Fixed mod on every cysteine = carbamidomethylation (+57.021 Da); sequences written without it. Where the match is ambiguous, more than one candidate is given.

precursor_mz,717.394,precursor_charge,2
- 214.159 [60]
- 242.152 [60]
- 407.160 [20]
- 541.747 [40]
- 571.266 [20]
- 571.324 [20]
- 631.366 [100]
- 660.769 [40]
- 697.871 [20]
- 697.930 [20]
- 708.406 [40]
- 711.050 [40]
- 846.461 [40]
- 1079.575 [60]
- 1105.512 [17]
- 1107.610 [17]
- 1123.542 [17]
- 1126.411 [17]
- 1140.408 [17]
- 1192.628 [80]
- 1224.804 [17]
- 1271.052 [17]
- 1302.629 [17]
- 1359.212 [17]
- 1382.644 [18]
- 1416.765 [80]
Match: QILSFVDPCVKK
Match confidence: fairly high
Monoisotopic mass: 1432.7748 Da
Share of listed intensity explained: 42%
Backbone bonds with an ion: 3 of 11
Measured neutral mass: 1432.773 Da
Fragment matches: 631.366 (y5), 1079.575 (y9), 1192.628 (y10), 242.152 (b2), 571.324 (b5-H2O), 214.159 (a2)

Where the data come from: The sample: organism: Schwanniomyces etchellsii; strain: CECT 11406; material: yeast cells. For digestion, trypsin was used. What were the spectra measured on? TripleTOF 6600+.